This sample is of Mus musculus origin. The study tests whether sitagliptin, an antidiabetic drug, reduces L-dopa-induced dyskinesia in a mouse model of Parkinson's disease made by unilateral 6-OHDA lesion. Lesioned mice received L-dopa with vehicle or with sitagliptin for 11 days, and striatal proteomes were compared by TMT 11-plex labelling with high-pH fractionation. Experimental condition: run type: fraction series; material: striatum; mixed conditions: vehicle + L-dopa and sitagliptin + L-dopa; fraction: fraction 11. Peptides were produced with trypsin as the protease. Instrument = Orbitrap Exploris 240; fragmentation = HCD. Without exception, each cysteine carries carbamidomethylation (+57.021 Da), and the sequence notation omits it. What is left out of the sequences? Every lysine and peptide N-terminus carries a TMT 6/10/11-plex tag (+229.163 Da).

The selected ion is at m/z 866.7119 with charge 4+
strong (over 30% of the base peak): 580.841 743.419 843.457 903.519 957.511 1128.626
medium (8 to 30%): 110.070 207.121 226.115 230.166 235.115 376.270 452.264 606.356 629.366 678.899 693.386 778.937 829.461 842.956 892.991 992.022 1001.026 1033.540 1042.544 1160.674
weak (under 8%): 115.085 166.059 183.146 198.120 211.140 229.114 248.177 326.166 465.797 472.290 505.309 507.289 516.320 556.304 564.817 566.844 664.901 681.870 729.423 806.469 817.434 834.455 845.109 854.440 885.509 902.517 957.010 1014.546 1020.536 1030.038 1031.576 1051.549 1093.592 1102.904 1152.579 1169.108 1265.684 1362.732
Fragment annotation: 376.270 (y1 +K) | 505.309 (y2 +E) | 606.356 (y3 +T) | 693.386 (y4 +S) | 806.469 (y5 +L) | 903.519 (y6 +P) | 452.264 (y6^2) | 1031.576 (y7 +Q) | 1128.626 (y8 +P) | 564.817 (y8^2) | 1265.684 (y9 +H) | 1362.732 (y10 +P) | 681.870 (y10^2) | 1152.579 (y19^2) | 472.290 (b2 +LE) | 465.797 (b4^2 +TK) | 516.320 (b5^2 +T) | 1160.674 (b6 +E) | 580.841 (b6^2) | 629.366 (b7^2 +P) | 678.899 (b8^2 +V) | 743.419 (b9^2 +E) | 778.937 (b10^2 +A) | 843.457 (b11^2 +E) | 892.991 (b12^2 +V) | 957.511 (b13^2 +E) | 1001.026 (b14^2 +S) | 1051.549 (b15^2 +T) | 854.440 (b19^3) | 885.509 (y6-H2O) | 1014.546 (y7-NH3) | 507.289 (y7-H2O^2) | 556.304 (y8-NH3^2) | 834.455 (b11-H2O^2) | 992.022 (b14-H2O^2) | 1042.544 (b15-H2O^2) | 183.146 (internal-PL-CO) | 198.120 (internal-PQ-CO) | 207.121 (internal-PH-CO) | 211.140 (internal-PL) | 226.115 (internal-PQ) | 229.114 (internal-VE) | 235.115 (internal-PH) | 326.166 (internal-EPV) | 110.070 (Imm-H) | 230.166 (whole tag)
Rank 1: LETKTEPVEAEVESTPHPQPLSTEK, probability 99%
Modified residues: only the fixed ones
Chemical formula: C144[13C]12H254N33[15N]3O51
Precursor error: -14.9 ppm
Backbone bonds with an ion: 22 of 24
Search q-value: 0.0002
Protein: Band 4.1-like protein 3 (Epb41l3, Q9WV92)
Position in protein: 665-689
Taxon: Mus musculus
Precursor neutral mass: 3462.818 Da